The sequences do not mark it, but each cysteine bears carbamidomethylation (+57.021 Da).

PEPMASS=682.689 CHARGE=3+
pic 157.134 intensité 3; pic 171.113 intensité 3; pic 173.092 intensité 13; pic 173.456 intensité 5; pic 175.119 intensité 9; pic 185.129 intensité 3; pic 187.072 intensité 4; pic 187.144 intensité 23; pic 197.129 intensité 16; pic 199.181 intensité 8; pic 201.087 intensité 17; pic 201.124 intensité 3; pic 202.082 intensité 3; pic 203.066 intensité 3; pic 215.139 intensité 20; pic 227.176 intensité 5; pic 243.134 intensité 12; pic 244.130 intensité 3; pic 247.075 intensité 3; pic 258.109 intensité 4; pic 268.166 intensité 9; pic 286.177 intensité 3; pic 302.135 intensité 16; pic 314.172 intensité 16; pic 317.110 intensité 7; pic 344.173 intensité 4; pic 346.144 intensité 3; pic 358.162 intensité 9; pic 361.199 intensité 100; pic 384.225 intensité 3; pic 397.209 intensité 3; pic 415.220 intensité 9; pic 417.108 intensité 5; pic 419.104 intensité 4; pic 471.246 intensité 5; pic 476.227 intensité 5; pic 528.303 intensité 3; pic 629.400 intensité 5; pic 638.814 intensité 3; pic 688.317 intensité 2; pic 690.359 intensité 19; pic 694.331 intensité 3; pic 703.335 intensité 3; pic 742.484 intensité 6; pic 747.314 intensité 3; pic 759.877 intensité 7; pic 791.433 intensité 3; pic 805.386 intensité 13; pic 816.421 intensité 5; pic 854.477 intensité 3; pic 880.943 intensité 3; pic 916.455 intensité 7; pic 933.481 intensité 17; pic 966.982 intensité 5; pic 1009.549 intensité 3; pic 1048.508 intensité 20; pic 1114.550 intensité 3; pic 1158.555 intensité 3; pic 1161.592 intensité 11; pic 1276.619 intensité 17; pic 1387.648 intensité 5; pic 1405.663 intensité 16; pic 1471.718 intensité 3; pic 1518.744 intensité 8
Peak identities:
* 175.119 = y1 +R
* 361.199 = y2 +W
* 476.227 = y3 +D
* 690.359 = y5 +TI
* 805.386 = y6 +D
* 933.481 = y7 +K
* 1048.508 = y8 +D
* 1161.592 = y9 +I
* 1276.619 = y10 +D
* 638.814 = y10(2+)
* 1405.663 = y11 +E
* 703.335 = y11(2+)
* 1518.744 = y12 +L
* 759.877 = y12(2+)
* 816.421 = y13(2+) +L
* 880.943 = y14(2+) +E
* 916.455 = y15(2+) +A
* 966.982 = y16(2+) +T
* 215.139 = b2 +IT
* 286.177 = b3 +A
* 415.220 = b4 +E
* 528.303 = b5 +L
* 344.173 = y2-17
* 1387.648 = y11-18
* 694.331 = y11-18(2+)
* 197.129 = b2-18
* 268.166 = b3-18
* 397.209 = b4-18
* 187.144 = a2
* 173.092 = internal-TA
* 199.181 = internal-LL-28
* 201.087 = internal-AE
* 227.176 = internal-LL
* 243.134 = internal-EL
* 244.130 = internal-DK
* 302.135 = internal-TAE
* 314.172 = internal-AEL
* 358.162 = internal-LED
* 471.246 = internal-LLED
Best candidate: ITAELLEDIDKDTIDWR
Reliability: 90%
Calculated monoisotopic mass: 2045.0317 Da
Intensity explained: 84%
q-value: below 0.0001
Protein match: DNA gyrase subunit A (gyrA, D5RE79)
Protein positions: 126-142
Protein's organism: Fusobacterium nucleatum
Measured neutral mass: 2045.045 Da

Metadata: The specimen is from Fusobacterium nucleatum subsp. nucleatum ATCC 23726. Proteolysis: trypsin. Instrument used: Orbitrap Fusion. Fragmentation used: HCD.